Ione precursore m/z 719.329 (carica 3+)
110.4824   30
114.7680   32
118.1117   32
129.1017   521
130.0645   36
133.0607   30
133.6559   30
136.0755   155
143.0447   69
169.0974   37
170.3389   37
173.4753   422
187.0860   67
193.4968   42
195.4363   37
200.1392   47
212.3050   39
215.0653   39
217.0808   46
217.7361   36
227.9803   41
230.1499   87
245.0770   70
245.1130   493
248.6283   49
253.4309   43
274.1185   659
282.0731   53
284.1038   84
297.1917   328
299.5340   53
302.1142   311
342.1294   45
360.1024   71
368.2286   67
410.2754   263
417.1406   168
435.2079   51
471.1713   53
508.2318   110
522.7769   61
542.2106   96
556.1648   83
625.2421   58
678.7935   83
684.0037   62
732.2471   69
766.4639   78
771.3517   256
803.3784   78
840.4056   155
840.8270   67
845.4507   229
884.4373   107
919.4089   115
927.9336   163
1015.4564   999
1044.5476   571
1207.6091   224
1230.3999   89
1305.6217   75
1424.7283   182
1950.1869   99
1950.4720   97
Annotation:
m/z 245.1130: y2 +PE
m/z 803.3784: y7
m/z 1015.4564: y9 +PD
m/z 508.2318: y9++
m/z 1424.7283: y13
m/z 927.9336: y17++
m/z 302.1142: b2 +DW
m/z 417.1406: b3 +D
m/z 732.2471: b6 +EDA
m/z 284.1038: b2-H2O
m/z 274.1185: a2
m/z 297.1917: internal-PAK
m/z 342.1294: internal-PDE
m/z 360.1024: internal-DED
m/z 368.2286: internal-APAK
m/z 410.2754: internal-PAKI
m/z 471.1713: internal-PDEE
m/z 542.2106: internal-PDEEA
Possible peptides:
1) DWDEDAPAKIPDEEATKPE - 90%
Mods: none
Chemical formula: C93H138N22O37
Monoisotopic mass: 2154.9593 Da
Cleavages seen: 6 of 18
From protein: Calnexin (CANX, P27824)
Protein's organism: Homo sapiens
Order taken from the database: D1-W2, E4-A6, P7-I10, P11-D12, E13-K17, P18-E19

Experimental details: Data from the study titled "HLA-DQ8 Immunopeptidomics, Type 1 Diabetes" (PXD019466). The sample was obtained from Homo sapiens. Digestion enzyme: none used. Data acquired on Orbitrap Fusion.